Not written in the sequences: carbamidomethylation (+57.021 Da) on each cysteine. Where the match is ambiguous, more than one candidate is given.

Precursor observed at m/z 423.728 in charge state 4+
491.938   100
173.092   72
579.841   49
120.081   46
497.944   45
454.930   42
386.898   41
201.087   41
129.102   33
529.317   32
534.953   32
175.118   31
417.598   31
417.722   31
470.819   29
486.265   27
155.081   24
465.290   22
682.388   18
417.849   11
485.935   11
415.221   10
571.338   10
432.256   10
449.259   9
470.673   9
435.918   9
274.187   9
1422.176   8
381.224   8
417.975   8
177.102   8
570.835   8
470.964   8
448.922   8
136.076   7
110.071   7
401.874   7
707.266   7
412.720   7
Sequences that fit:
#1 AEEGFTQVTRKGGRR	firm, 99%
Mods: none
Chemical formula: C70H118N26O23
Share of listed intensity explained: 48%
From protein: RNA-binding protein PNO1 (PNO1, Q9NRX1)
Protein's organism: Homo sapiens
Residues whose order the peaks leave open: A1-E2, V8-R14
Interpreted peaks: imm(F) (120.081), a2 (173.092), y1 (175.118), b2 (201.087), y10+++ (386.898), y11+++ (435.918), y12+++ (454.930), y8++ (465.290), y13+++ (497.944), y9++ (529.317), y10-H2O++ (570.835), y10-NH3++ (571.338), y10++ (579.841)

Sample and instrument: Sample: Homo sapiens. Digestion was done with trypsin. Peptides were fragmented with HCD.